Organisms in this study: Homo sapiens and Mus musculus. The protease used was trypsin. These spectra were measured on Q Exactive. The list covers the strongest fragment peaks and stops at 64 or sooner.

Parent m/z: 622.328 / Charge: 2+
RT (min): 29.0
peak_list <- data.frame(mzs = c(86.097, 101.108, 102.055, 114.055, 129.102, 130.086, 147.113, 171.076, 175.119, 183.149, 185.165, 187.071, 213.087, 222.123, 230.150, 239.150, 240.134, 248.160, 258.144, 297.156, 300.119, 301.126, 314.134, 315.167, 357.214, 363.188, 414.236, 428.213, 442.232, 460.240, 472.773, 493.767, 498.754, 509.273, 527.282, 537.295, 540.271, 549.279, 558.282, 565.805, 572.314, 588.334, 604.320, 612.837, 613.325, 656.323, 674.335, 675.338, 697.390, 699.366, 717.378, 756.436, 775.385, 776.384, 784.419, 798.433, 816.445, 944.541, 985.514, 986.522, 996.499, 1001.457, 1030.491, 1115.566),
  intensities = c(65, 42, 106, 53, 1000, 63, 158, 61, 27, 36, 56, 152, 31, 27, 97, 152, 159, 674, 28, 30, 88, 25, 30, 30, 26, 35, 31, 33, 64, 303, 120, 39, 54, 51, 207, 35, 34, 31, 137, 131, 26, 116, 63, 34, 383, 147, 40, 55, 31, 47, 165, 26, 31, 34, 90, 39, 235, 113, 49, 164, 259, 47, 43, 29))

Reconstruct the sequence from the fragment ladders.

The neutral mass calculated from the precursor m/z 622.328 and charge 2+ is 1242.641 Da.

y ladder, starting at 19.018 for water plus a proton, read from the C-terminus:
y1 147.113: +128.095 = K
y2 248.160: +101.047 = T
y3 363.188: +115.028 = D
y4 460.240: +97.052 = P
y5 588.334: +128.094 = K
y6 717.378: +129.044 = E
y7 816.445: +99.067 = V
y8 944.541: +128.096 = K
The whole peptide (MH+) lies 299.11 above the last y ion, matching a gap (residues unknown)

Stepping through the b ions from the N-terminus, beginning from a proton (1.007):
b1 114.055: +113.048 = A with the terminal +42.01
b2 171.076: +57.021 = G
b3 300.119: +129.043 = E
b4 428.213: +128.094 = K
b5 527.282: +99.069 = V
b6 656.323: +129.041 = E
b7 784.419: +128.096 = K
b9 996.499: +212.080 = a gap, perhaps D + P
What is left from the last b ion to MH+ less water: 229.14 = a gap, perhaps K + T

matched_peptide = (+42.01)-AGEKVEKPDTK; calculated_mass = 1242.646 Da.

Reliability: high, 99%
Fragment annotation: 101.108 = imm K, 102.055 = imm E, 114.055 = b1+, 129.102 = y1-H2O+, 130.086 = y1-NH3+, 147.113 = y1+, 171.076 = b2+, 187.071 = int. GE, 213.087 = int. PD, 230.150 = y2-H2O+, 240.134 = int. EK-H2O, 248.160 = y2+, 258.144 = int. EK, 297.156 = int. GEK-H2O, 300.119 = b3+, 314.134 = int. PDT, 315.167 = int. GEK, 357.214 = int. EKV, 363.188 = y3+, 414.236 = int. GEKV, 428.213 = b4+, 442.232 = y4-H2O+, 460.240 = y4+, 472.773 = y8++, 498.754 = b9++, 509.273 = b5-H2O+, 527.282 = b5+, 537.295 = y9++, 540.271 = b10-H2O++, 549.279 = b10++, 565.805 = y10++, 588.334 = y5+, 613.325 = parent-H2O++, 656.323 = b6+, 699.366 = y6-H2O+, 717.378 = y6+, 784.419 = b7+, 798.433 = y7-H2O+, 816.445 = y7+, 944.541 = y8+, 996.499 = b9+